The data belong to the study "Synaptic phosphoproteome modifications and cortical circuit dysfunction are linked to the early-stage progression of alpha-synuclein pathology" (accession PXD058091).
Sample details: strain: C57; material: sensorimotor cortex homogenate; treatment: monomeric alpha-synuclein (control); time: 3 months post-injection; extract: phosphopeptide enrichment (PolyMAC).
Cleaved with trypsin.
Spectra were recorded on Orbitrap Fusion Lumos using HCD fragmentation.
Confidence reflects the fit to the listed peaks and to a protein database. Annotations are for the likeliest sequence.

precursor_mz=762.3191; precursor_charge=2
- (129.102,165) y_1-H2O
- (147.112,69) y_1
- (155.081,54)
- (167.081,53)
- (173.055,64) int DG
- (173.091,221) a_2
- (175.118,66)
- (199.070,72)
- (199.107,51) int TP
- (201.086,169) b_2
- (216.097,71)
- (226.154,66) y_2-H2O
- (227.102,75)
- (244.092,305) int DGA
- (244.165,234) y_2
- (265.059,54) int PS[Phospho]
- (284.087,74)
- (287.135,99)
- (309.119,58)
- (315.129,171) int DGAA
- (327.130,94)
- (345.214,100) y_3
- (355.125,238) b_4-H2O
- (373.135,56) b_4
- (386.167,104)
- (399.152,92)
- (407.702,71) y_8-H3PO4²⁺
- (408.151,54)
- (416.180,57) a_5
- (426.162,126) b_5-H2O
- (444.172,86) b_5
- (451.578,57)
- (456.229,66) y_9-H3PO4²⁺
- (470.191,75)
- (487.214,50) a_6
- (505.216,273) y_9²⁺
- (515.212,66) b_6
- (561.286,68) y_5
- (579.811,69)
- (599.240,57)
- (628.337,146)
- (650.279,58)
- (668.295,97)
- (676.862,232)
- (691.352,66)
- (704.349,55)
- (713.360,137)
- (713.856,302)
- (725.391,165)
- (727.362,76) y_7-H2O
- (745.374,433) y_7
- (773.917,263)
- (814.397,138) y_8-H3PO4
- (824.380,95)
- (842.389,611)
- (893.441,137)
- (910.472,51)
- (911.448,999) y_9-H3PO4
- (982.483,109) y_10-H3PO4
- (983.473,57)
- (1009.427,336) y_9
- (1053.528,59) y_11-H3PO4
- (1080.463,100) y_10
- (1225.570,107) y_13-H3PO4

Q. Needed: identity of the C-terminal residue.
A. Lysine, written K.

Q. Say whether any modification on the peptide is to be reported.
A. Yes, phosphorylation on S8.

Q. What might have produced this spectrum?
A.
1. AEDGAAPS[Phospho]PSSETPK - confident

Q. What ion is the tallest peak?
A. The peak at m/z 911.448 comes from y_9-H3PO4, that is, the last 9 residues (PSPSSETPK), charge 1+ after loss of phosphoric acid.

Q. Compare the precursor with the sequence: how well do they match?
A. Expected m/z 762.3167; deviation +3.1 ppm.

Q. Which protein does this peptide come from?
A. Myristoylated alanine-rich C-kinase substrate (Marcks, P26645), residues 131 to 145.